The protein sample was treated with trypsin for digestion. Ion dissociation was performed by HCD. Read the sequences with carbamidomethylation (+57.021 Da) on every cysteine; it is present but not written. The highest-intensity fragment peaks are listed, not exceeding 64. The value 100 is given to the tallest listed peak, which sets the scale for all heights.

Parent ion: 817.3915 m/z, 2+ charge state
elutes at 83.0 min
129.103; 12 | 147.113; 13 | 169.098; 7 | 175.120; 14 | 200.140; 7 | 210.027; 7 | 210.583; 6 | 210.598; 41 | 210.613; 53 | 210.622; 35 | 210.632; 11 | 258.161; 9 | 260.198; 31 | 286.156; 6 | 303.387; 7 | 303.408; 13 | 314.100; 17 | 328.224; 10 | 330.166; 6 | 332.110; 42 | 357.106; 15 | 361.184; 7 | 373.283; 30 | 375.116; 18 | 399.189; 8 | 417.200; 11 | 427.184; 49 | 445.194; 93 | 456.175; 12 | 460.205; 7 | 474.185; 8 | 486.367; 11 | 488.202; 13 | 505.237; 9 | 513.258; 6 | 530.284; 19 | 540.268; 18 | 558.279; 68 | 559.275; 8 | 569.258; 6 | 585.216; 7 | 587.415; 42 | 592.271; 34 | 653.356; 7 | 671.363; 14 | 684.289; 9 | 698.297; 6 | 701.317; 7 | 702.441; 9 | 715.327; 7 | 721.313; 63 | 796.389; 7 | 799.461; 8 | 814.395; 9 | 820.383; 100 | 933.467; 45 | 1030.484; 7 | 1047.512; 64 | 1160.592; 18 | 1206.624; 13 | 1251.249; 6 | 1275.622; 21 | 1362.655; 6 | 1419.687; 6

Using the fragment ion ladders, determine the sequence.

For the precursor at m/z 817.3915 in charge state 2+, the neutral mass is 1632.768 Da.

The y series goes from the C-terminus, and its starting value is water plus a proton (19.018):
y1 175.120: +156.102 = R
y 361.184: +186.064 = possibly W, or A + D, or E + G
y 505.237: +144.053 = possibly G + S
y 592.271: +87.034 = S
y 721.313: +129.042 = E
y 820.383: +99.070 = V
y 933.467: +113.084 = L/I
y 1047.512: +114.045 = N
y 1160.592: +113.080 = L/I
y 1275.622: +115.030 = D
y 1362.655: +87.033 = S
y 1419.687: +57.032 = G
Spacing between the final y ion and MH+: 214.09 = possibly D + V

b series from the N-terminal end, starting value H+ (1.007):
b 474.185: +473.178 = an unassigned stretch
b 701.317: +227.132 = possibly A + R, or L/I + N, or Q + V
b 814.395: +113.078 = L/I

These singly charged ions give only part of the sequence: <gap 214.09>GSDLNLVES<gap 144.053><gap 186.064>R. Each L may be isoleucine.

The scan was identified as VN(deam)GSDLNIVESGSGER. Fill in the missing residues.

Gap 214.09 -> VN(deam) (214.095)
Gap 144.053 -> GS (144.053)
Gap 186.064 -> GE (186.064)
The peptide's calculated mass is 1632.759 Da.

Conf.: very strong
Annotated peaks: 175.120 [y1] | 361.184 [y3] | 505.237 [y5] | 592.271 [y6] | 721.313 [y7] | 820.383 [y8] | 933.467 [y9] | 1047.512 [y10] | 1160.592 [y11] | 1275.622 [y12] | 1362.655 [y13] | 1419.687 [y14] | 474.185 [b5] | 701.317 [b7] | 814.395 [b8] | 286.156 [y2-18] | 1030.484 [y10-17] | 456.175 [b5-18] | 569.258 [b6-18] | 684.289 [b7-17] | 796.389 [b8-18] | 375.116 [int N(deam)GSD]